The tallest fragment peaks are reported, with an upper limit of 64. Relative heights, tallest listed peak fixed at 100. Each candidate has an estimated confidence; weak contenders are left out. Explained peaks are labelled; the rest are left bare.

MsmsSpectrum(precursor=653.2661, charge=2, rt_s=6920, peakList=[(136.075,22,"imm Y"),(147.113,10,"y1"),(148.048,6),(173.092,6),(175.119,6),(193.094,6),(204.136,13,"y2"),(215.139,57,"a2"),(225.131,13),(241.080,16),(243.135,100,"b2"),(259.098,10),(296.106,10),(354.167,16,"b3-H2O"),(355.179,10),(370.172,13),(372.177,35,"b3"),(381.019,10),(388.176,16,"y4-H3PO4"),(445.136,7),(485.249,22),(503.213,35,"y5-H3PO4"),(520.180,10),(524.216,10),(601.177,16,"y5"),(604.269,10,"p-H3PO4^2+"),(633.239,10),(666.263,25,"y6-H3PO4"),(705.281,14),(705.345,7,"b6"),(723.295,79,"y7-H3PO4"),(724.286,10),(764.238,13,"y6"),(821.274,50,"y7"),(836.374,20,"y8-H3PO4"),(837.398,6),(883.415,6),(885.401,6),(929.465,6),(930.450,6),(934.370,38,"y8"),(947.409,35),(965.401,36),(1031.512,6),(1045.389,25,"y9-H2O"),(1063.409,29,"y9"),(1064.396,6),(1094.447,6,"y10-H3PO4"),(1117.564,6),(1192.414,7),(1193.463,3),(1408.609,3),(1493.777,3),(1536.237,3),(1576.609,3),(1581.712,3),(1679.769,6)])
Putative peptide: LEELGYDS[Phospho]DGK
Match probability: 99%
Modifications: phosphorylation on S8
Elemental formula: C52H81N12O25P
Measured neutral mass: 1304.518 Da
Order not fixed by the main ion series: L1-E2, D7-D9

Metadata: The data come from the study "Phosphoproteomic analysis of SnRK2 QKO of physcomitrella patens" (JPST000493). Sample conditions: organism: Physcomitrella patens. The proteins underwent trypsin digestion. MS used: TripleTOF 5600.